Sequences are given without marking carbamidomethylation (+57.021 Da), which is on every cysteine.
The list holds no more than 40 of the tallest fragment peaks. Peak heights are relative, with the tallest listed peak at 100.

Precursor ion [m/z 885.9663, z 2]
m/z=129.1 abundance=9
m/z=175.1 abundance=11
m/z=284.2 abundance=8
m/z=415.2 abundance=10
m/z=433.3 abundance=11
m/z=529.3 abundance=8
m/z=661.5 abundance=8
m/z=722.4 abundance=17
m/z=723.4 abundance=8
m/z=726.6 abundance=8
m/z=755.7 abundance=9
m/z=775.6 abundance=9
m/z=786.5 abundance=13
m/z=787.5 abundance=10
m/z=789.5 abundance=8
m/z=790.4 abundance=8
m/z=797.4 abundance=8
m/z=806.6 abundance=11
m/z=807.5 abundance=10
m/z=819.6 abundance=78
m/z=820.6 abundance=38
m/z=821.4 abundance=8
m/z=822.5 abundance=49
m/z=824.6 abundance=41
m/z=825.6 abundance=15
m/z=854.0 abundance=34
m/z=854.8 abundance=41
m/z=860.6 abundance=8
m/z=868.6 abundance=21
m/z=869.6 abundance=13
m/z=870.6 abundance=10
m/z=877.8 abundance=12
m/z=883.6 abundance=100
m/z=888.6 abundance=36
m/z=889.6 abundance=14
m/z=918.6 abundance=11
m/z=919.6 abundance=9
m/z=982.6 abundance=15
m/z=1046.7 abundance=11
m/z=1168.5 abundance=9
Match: IM(+15.99)ATLDKVPPPM(+15.99)AAQR, probable, 90%
Mods: oxidation on M2 and oxidation on M12
Molecular formula: C76H131N21O23S2
Theoretical neutral mass: 1769.9168 Da
Precursor mass error: +0.7 ppm
Backbone bonds with an ion: 6 of 15
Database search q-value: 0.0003
From protein: Uncharacterized protein (TGME49_263320, A0A125YZ15)
Location: 339-354
Species: Toxoplasma gondii
Precursor neutral mass: 1769.918 Da
Order taken from the database: I1-T4, L5-D6, P10-Q15
Marked peaks: {"175.1": "y(1)", "415.2": "b(4)-H2O", "433.3": "b(4)", "529.3": "b(5)-NH3", "661.5": "b(6)", "786.5": "y(7)", "789.5": "b(7)", "860.6": "a(8)", "883.6": "y(8)", "888.6": "b(8)", "889.6": "b(8) iso1", "982.6": "y(9)"}

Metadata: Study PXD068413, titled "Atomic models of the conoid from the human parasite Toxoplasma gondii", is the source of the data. The sample originates from Toxoplasma gondii. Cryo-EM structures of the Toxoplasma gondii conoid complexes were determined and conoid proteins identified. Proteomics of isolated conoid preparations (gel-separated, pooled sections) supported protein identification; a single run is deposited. Digested with trypsin. MS instrument: Orbitrap Eclipse. Expect fragment mass errors of up to 0.5 m/z.